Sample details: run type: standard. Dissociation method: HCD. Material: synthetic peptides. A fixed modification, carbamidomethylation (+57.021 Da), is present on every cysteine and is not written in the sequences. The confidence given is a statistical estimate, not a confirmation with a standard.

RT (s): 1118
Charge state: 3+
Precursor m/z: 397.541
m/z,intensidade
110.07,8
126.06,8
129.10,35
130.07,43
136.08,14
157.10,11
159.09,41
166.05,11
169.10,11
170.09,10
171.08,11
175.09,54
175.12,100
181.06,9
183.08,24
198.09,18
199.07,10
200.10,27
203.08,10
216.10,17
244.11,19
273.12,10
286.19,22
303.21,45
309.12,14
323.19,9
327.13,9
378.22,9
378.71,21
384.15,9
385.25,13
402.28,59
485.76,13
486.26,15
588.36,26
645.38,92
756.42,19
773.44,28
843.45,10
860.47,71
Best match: MAQSQGWVKR - very strong, 99%
Modifications: none
Theoretical neutral mass: 1189.6026 Da
Bond coverage: 8 of 9
Observed mass: 1189.601 Da
Residues the ladder does not order: M1-A2
Labelled peaks: 175.12 is y1, 303.21 is y2, 402.28 is y3, 588.36 is y4, 645.38 is y5, 323.19 is y5++, 773.44 is y6, 860.47 is y7, 203.08 is b2, 286.19 is y2-NH3, 385.25 is y3-NH3, 756.42 is y6-NH3, 378.71 is y6-NH3++, 843.45 is y7-NH3, 485.76 is y8-H2O++, 486.26 is y8-NH3++, 175.09 is a2, 198.09 is internal QS-H2O, 200.10 is internal AQ, 216.10 is internal QS, 244.11 is internal GW, 273.12 is internal SQG, 159.09 is W immonium